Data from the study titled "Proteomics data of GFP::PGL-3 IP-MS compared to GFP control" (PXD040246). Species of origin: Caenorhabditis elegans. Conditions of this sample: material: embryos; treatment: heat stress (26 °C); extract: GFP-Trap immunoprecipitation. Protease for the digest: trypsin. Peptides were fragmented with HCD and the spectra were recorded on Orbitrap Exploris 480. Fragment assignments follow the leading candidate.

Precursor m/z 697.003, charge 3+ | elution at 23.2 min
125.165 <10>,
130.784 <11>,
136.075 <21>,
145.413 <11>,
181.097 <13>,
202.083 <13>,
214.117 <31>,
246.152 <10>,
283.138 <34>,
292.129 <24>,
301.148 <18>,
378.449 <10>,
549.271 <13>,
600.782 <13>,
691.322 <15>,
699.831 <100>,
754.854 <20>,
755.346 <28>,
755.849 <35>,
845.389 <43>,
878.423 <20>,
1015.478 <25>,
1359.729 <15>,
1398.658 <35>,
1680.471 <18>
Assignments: 699.831 [y13(2+)] | 845.389 [y15(2+)] | 755.849 [y14-17(2+)+i] | 1398.658 [y13] | 283.138 [b3-18] | 214.117 [b2] | 755.346 [y14-17(2+)] | 1015.478 [y9] | 292.129 [internal-YQ] | 136.075 [immonium Y] | 754.854 [y14-18(2+)] | 878.423 [y8] | 301.148 [b3] | 691.322 [parent-17(3+)] | 549.271 [y5] | 202.083 [internal-NS] | 600.782 [y11(2+)] | 246.152 [y2]
Rank 1: VNSVYQPTNAHSELSSEAR [very strong, 99%]
Elemental formula: C87H137N27O33 | Calculated mass: 2087.9872 Da | Intensity explained: 85% | Cleavages seen: 9 of 18 | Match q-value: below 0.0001 | Protein match: DreBriN 1/DreBriN-like (Where Drebrin is from Developmentally REgulated BRaIN protein) family homolog (dbn-1, Q9XUT0) | Position in protein: 154-172 | Species: Caenorhabditis elegans | Stretches of unproven order: V1-N2, Y5-Q6, P7-T8, N9-A10, S12-L14, S15-E17, A18-R19